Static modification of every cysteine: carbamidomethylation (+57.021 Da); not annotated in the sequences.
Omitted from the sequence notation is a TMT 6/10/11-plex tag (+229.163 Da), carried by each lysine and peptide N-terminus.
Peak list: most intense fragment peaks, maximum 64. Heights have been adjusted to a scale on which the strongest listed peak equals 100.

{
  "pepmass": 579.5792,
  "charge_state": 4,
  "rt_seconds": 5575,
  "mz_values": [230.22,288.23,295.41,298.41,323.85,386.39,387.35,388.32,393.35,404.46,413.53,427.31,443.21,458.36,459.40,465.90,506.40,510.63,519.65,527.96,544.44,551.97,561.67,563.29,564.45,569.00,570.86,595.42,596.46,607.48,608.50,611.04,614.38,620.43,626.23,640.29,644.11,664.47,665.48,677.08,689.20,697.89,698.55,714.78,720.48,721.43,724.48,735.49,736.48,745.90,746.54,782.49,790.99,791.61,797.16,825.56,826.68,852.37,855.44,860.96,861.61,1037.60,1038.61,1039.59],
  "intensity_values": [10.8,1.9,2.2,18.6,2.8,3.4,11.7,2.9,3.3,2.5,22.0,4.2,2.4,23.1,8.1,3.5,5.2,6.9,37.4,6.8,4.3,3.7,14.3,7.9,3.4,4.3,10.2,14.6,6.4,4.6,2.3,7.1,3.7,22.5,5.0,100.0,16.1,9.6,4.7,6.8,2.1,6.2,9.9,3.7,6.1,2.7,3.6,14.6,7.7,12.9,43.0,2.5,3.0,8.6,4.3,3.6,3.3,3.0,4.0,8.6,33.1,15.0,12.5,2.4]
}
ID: YLTGAWKPDTEHAVIR, 0.99
Theoretical neutral mass: 2314.2839 Da
Intensity explained: 62%
Backbone bonds with an ion: 13 of 15
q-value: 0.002
Residues whose order the peaks leave open: P8-D9, I15-R16
Ion assignments:
- y2, 288.23
- y5++, 298.41
- y3, 387.35
- y3 M+1, 388.32
- b1, 393.35
- y7++, 413.53
- y4, 458.36
- y4 M+1, 459.40
- b2, 506.40
- y9++, 519.65
- y5, 595.42
- y5 M+1, 596.46
- b3, 607.48
- b3 M+1, 608.50
- b12+++, 620.43
- b7++, 640.29
- b13+++, 644.11
- b4, 664.47
- b4 M+1, 665.48
- y10++, 697.89
- y6, 724.48
- b5, 735.49
- b5 M+1, 736.48
- b9++, 745.90
- y11++, 790.99
- y7, 825.56
- b11++, 860.96
- y9, 1037.60
- y9 M+1, 1038.61

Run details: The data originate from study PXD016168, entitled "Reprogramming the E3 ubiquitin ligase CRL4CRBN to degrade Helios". Organism: Homo sapiens. Experimental condition: run type: fraction series; strain: Jurkat; material: cells; health: T-cell acute lymphoblastic leukemia cell line; time: 4 hours; tmt channels: vehicle (DMSO) x3, ALV1 1 µM, ALV2 1 µM; fraction: 10. Digestion of the proteins employed trypsin. Measured on Orbitrap Fusion Lumos (CID). Expect fragment mass errors of up to 0.5 m/z.